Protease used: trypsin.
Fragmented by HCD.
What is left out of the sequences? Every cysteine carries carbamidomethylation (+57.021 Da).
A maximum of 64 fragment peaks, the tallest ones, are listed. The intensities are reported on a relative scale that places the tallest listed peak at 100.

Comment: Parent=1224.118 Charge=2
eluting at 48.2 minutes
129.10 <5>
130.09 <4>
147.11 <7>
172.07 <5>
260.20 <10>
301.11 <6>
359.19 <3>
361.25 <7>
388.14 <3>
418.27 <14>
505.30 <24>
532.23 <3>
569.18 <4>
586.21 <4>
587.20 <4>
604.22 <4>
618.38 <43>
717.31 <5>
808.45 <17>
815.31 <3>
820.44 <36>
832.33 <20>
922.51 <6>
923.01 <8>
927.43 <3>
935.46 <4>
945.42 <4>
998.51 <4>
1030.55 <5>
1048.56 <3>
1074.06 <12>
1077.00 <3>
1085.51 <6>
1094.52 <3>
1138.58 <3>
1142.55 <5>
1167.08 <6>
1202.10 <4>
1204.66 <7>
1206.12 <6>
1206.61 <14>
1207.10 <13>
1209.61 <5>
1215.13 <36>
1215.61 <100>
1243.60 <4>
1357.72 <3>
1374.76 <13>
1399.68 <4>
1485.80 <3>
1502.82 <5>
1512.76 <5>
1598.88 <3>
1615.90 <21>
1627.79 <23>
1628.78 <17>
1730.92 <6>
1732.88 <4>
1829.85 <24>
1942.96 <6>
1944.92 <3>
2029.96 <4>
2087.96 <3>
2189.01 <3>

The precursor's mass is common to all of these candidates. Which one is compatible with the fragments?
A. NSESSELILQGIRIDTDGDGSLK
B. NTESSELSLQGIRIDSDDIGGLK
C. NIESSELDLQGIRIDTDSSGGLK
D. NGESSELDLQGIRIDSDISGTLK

Option: D; peptide: NGESSELDLQGIRIDSDISGTLK. The number of matched b and y ions is 4 for A, 4 for B, 4 for C and 33 for D.

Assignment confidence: very strong, 99%
Interpreted peaks: 147.11 y1, 260.20 y2, 361.25 y3, 418.27 y4, 505.30 y5, 618.38 y6, 820.44 y8, 935.46 y9, 1048.56 y10, 1204.66 y11, 1374.76 y13, 1502.82 y14, 1615.90 y15, 808.45 y15^2, 1730.92 y16, 922.51 y17^2, 1030.55 y19^2, 1074.06 y20^2, 1138.58 y21^2, 1167.08 y22^2, 172.07 b2, 301.11 b3, 388.14 b4, 604.22 b6, 717.31 b7, 832.33 b8, 945.42 b9, 1399.68 b13, 1512.76 b14, 1627.79 b15, 1829.85 b17, 2029.96 b19, 1094.52 b21^2, 129.10 y1-H2O, 130.09 y1-NH3, 1485.80 y14-NH3, 1598.88 y15-NH3, 586.21 b6-H2O, 587.20 b6-NH3, 815.31 b8-NH3, 1085.51 b21-H2O^2, 1142.55 b22-NH3^2, 1215.61 prec-NH3^2, 359.19 int. ISGT, 923.01 y17^2 iso1